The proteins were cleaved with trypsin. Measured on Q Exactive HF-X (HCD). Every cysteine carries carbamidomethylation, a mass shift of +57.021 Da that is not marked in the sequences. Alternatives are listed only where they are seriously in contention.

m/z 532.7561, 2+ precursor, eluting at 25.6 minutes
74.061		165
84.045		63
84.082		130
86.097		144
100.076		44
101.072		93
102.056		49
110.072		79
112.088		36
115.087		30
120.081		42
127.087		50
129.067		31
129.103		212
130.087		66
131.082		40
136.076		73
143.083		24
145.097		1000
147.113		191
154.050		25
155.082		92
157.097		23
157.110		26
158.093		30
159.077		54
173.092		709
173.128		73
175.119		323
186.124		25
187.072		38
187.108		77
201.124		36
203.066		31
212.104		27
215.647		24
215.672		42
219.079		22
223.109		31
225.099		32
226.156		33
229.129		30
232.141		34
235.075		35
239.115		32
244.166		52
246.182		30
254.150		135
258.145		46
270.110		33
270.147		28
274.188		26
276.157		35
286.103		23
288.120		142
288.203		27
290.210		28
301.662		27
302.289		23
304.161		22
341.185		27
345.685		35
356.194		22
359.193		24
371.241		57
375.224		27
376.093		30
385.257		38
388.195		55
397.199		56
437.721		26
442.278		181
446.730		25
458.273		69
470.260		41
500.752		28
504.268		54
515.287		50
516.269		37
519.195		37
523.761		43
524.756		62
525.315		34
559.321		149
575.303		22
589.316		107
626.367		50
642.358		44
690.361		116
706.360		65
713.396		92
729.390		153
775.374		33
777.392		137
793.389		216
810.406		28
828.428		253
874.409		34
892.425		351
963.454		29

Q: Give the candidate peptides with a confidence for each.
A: TADSTM[Oxidation]GPLR, probability 0.99

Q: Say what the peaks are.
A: [(175.12, "y1"), (288.20, "y2"), (385.26, "y3"), (442.28, "y4"), (589.32, "y5"), (690.36, "y6"), (345.69, "y6^2"), (777.39, "y7"), (892.43, "y8"), (963.45, "y9"), (173.09, "b2"), (288.12, "b3"), (157.11, "y1-H2O"), (158.09, "y1-NH3"), (525.32, "y5-CH4SO"), (626.37, "y6-CH4SO"), (713.40, "y7-CH4SO"), (828.43, "y8-CH4SO"), (874.41, "y8-H2O"), (155.08, "b2-H2O"), (270.11, "b3-H2O"), (74.06, "a1"), (145.10, "a2"), (159.08, "internal AD-CO"), (187.07, "internal AD"), (203.07, "internal DS"), (86.10, "immonium L/I"), (112.09, "immonium R-NH3")]

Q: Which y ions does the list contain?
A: y1, y2, y3, y4, y5, y6, y7, y8 and y9.